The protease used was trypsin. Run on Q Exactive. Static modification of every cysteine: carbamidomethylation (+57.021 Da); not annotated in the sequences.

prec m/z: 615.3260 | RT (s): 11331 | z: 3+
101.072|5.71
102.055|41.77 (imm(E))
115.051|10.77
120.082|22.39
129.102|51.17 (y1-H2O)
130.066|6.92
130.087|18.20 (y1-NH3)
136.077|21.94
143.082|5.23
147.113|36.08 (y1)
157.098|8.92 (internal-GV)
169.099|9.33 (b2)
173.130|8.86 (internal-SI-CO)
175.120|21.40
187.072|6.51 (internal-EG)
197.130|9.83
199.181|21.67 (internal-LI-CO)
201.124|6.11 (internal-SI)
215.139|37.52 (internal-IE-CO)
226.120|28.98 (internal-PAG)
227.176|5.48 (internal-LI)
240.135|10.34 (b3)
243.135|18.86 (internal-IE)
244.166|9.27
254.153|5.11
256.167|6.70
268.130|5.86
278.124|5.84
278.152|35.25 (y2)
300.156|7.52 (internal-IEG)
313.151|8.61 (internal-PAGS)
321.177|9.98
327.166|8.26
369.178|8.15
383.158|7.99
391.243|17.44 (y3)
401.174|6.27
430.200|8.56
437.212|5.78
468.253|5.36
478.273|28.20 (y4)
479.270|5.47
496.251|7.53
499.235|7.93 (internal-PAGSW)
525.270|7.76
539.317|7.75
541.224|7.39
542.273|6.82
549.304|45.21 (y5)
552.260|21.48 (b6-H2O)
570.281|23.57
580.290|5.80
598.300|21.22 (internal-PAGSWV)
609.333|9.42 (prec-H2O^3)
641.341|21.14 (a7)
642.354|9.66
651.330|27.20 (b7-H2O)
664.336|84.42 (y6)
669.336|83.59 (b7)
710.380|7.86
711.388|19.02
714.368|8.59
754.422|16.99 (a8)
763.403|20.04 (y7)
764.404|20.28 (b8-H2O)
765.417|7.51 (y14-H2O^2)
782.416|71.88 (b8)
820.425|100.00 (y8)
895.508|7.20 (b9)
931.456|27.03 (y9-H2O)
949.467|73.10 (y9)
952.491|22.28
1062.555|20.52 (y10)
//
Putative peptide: APAGSWVLIEGVDASIMK, 99%
Modifications: none | Theoretical neutral mass: 1842.9550 Da | Precursor error: +0.6 ppm | Cleavages seen: 13 of 17 | Neutral mass: 1842.956 Da | Residues whose order the peaks leave open: A1-P2, G4-V7